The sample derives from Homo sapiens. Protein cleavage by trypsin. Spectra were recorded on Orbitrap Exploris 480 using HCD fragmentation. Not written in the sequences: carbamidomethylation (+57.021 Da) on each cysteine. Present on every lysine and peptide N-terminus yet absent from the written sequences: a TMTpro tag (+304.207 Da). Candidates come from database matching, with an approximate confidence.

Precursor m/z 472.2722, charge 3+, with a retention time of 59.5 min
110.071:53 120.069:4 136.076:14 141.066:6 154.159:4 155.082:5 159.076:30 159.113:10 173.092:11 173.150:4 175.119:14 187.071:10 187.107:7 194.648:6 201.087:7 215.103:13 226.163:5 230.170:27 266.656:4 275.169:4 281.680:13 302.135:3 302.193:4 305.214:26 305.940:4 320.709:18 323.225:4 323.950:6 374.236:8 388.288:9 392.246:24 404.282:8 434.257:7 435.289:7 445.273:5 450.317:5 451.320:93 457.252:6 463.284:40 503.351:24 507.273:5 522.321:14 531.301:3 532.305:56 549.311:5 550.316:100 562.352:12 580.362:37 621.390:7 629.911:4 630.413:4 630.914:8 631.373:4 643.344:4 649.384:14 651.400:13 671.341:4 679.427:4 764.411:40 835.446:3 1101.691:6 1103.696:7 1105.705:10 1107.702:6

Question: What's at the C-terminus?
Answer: Lysine, i.e. K.

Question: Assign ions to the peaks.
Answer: 141.066 (int AS-H2O); 159.076 (int AS); 159.113 (int SV-CO); 173.092 (int AE-CO); 187.071 (int DA); 187.107 (int SV); 201.087 (int AE); 215.103 (int VD); 226.163 (y1 2+); 281.680 (y2-H2O 2+); 302.135 (int SVD); 305.214 (whole tag); 392.246 (b1); 435.289 (a2); 445.273 (b2-H2O); 451.320 (y1); 463.284 (b2); 522.321 (a3); 532.305 (b3-H2O); 550.316 (b3); 562.352 (y2-H2O); 580.362 (y2); 621.390 (a4); 631.373 (b4-H2O); 649.384 (b4); 651.400 (y3); 764.411 (b5); 835.446 (b6)

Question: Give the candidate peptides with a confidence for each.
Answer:
#1 SASVDAEK - almost certain

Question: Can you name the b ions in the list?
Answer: b1, b2, b3, b4, b5 and b6.

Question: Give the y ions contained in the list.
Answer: y1, y2 and y3.

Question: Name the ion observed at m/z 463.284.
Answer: The identity of the m/z 463.284 peak is b2: the first 2 residues (SA), charge 1+.

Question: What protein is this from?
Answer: Cullin-4A (CUL4A, Q13619), residues 466 to 473 (not unique: other genes encoding it, 1).